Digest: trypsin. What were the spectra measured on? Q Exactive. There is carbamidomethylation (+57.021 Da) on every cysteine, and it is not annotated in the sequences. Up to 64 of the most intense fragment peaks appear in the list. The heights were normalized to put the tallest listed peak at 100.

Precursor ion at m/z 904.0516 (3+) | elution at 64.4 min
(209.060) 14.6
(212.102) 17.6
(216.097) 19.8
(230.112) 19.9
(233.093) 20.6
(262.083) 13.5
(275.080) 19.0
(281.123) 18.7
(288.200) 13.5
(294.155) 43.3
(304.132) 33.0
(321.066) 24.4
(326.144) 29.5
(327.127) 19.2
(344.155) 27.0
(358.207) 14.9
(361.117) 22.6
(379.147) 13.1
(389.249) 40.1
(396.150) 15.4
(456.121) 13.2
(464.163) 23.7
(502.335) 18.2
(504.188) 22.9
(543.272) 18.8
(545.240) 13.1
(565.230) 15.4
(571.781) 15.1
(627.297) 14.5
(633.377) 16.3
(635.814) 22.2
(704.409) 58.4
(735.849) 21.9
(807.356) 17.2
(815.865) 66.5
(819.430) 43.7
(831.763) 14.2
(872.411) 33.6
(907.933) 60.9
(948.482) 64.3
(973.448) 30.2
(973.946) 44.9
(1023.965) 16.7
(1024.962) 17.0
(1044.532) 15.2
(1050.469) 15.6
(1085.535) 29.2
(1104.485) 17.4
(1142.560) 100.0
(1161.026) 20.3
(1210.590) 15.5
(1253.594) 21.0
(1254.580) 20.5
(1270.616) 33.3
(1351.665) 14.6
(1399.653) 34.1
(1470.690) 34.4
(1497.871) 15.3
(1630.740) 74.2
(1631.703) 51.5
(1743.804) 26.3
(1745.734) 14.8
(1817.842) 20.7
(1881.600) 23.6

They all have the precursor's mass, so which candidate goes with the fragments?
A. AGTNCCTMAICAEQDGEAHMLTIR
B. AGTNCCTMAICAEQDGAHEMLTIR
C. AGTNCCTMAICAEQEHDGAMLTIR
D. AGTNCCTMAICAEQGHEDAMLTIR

The peptide is AGTNCCTMAICAEQGHEDAMLTIR (D).

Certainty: 99%
Marked peaks: 212.102 b3-H2O | 216.097 internal-TN | 230.112 b3 | 233.093 internal-TM | 262.083 internal-CT | 275.080 internal-NC | 288.200 y2 | 304.132 internal-TMA | 321.066 internal-CC | 326.144 b4-H2O | 327.127 b4-NH3 | 344.155 b4 | 361.117 internal-CAE | 389.249 y3 | 464.163 internal-CTMA | 502.335 y4 | 504.188 b5 | 543.272 y9^2+ | 571.781 y10^2+ | 627.297 y11-NH3^2+ | 633.377 y5 | 635.814 y11^2+ | 704.409 y6 | 735.849 y13^2+ | 807.356 y14-NH3^2+ | 815.865 y14^2+ | 819.430 y7 | 872.411 y15^2+ | 907.933 y16^2+ | 948.482 y8 | 973.448 y17^2+ | 973.946 y17^2+ 13C | 1023.965 y18^2+ | 1085.535 y9 | 1142.560 y10 | 1253.594 y11-NH3 | 1270.616 y11 | 1399.653 y12 | 1470.690 y13 | 1630.740 y14 | 1743.804 y15